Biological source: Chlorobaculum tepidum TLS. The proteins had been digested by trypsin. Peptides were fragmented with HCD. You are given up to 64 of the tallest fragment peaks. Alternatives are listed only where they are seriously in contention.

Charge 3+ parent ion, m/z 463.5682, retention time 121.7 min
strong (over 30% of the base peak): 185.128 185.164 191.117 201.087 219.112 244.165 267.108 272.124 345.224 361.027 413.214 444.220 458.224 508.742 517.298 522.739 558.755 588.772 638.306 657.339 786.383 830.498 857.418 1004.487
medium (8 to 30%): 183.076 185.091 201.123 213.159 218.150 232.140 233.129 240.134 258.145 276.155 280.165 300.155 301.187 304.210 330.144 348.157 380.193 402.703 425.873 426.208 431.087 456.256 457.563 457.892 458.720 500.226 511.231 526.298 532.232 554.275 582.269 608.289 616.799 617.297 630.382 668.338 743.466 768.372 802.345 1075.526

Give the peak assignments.
276.155 -> y2, 413.214 -> y3, 526.298 -> y4, 657.339 -> y5, 786.383 -> y6, 857.418 -> y7, 1004.487 -> y8, 1075.526 -> y9, 638.306 -> y11++, 425.873 -> y11+++, 185.128 -> b2, 258.145 -> y2-H2O, 768.372 -> y6-H2O, 457.563 -> prec-H2O+++, 457.892 -> prec-NH3+++, 272.124 -> AEA internal, 330.144 -> EAF-H2O internal, 348.157 -> EAF internal, 380.193 -> LHE internal, 511.231 -> EMLH internal, 426.208 -> y11+++ isotope

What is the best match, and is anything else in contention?
* LAEAFAEMLHEK, probability 99%